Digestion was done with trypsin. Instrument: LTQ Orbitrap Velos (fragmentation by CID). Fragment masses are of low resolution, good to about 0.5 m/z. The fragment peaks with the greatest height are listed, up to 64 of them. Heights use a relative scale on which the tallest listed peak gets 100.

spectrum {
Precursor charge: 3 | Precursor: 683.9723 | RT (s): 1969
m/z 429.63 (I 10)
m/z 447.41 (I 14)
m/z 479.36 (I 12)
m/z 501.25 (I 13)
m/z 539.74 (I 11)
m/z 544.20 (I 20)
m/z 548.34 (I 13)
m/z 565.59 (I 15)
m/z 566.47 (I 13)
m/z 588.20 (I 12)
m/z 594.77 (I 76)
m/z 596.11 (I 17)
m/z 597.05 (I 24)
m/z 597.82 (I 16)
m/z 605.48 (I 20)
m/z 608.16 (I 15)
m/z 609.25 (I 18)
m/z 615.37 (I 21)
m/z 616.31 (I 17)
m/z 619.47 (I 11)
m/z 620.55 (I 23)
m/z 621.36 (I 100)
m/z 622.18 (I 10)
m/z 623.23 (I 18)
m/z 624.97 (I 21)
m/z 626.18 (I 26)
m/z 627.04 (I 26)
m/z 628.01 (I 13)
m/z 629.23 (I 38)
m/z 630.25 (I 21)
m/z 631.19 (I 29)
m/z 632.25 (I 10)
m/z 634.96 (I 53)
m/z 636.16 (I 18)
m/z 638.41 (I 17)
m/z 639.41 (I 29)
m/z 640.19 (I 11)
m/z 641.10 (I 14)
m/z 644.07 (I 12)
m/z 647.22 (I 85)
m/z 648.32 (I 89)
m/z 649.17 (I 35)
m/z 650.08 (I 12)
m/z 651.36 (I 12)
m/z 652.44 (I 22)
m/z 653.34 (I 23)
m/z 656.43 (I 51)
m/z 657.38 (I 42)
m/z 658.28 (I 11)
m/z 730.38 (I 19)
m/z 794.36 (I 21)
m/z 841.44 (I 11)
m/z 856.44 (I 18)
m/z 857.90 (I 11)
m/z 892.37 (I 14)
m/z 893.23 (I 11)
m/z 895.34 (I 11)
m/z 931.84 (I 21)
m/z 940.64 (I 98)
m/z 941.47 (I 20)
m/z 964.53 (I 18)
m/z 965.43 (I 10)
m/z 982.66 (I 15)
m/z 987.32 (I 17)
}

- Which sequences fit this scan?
  VAPAPAAADAEVEQTDAES[Phospho]K [0.95]; alternatively VAPAPAAADAEVEQT[Phospho]DAESK [0.05]

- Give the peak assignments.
  629.23 → y5
730.38 → y6
987.32 → y8
608.16 → y10^2
644.07 → y11^2
856.44 → y16^2
940.64 → y18^2
964.53 → b11
597.05 → b13^2
594.77 → y11-H3PO4^2
630.25 → y5 isotope
965.43 → b11 isotope

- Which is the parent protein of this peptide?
  A-kinase anchor protein 8 (AKAP8, O43823), residues 667 to 686.